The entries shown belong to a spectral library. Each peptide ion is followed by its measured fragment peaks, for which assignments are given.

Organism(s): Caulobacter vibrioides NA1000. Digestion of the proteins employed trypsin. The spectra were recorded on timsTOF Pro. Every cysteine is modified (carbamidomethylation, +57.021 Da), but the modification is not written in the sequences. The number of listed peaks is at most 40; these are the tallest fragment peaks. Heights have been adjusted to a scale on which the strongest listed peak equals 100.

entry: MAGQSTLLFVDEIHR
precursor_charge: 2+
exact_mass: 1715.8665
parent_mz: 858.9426
mz_values: [203.0842,271.1334,316.1662,317.1215,329.1252,360.1773,371.1360,388.1673,392.1555,402.2389,412.1674,429.1870,447.2052,456.2307,457.1844,473.1990,487.2539,544.2686,554.3021,558.2300,645.4719,669.3292,671.3110,671.3333,689.3277,749.8860,768.4012,774.4152,785.4052,802.4114,849.9468,850.4367,915.4755,916.4653,931.4725,1028.5513,1029.5465,1141.6310,1242.6788,1716.8809]
intensity_values: [9,10,10,9,12,12,8,17,11,8,9,10,10,10,12,11,11,11,14,49,8,62,26,17,13,14,76,9,8,10,14,17,56,52,10,16,27,33,9,100]
assignment: ["b2",null,null,null,null,null,"b4-17","b4",null,null,null,null,null,null,"b5-18",null,null,null,"y4","b6-18",null,"y5","b7-18",null,"b7",null,"y6","a8",null,"b8","precursor-18^2","precursor-17^2","y7",null,"b9-18","y8",null,"y9","y10","precursor"]
ID confidence: 99%